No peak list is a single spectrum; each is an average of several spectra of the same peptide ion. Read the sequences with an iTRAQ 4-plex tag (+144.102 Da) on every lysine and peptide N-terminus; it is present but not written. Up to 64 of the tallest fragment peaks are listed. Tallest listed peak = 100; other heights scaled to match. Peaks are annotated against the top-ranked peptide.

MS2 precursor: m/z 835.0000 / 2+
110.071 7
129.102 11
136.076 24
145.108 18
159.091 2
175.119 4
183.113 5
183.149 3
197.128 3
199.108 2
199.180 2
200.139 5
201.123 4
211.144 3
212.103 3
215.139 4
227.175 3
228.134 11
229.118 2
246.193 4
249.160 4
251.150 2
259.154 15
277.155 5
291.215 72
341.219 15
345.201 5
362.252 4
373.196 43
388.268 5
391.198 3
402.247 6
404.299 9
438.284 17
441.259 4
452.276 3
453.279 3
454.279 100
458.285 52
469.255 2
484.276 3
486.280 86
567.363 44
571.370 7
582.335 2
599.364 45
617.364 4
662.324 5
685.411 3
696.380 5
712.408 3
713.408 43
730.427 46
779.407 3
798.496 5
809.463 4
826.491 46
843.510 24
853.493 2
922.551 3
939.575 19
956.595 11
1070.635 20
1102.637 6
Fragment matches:
  291.215 y1
  454.279 y2
  567.363 y3
  730.427 y4
  843.510 y5
  956.595 y6
  1070.635 y7
  259.154 b1
  373.196 b2
  486.280 b3
  599.364 b4
  713.408 b5
  826.491 b6
  939.575 b7
  1102.637 b8
  712.408 y4-H2O
  469.255 b3-NH3
  582.335 b4-NH3
  696.380 b5-NH3
  809.463 b6-NH3
  922.551 b7-NH3
  345.201 a2
  458.285 a3
  571.370 a4
  685.411 a5
  798.496 a6
  199.180 int. LI-CO
  200.139 int. NL-CO
  227.175 int. LI
  228.134 int. NL
  249.160 int. LY-CO
  277.155 int. LY
  341.219 int. NLI
  136.076 imm Y
  145.108 whole tag
Top hit: NNLINLLYIYK
Confidence: near certain
PTMs: only the fixed ones | Calculated monoisotopic mass: 1667.9854 Da | Share of listed intensity explained: 86% | Cleavages seen: 10 of 10 | Residues whose order the peaks leave open: none

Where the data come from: Sample organism: Plasmodium falciparum. The data were collected using HCD fragmentation.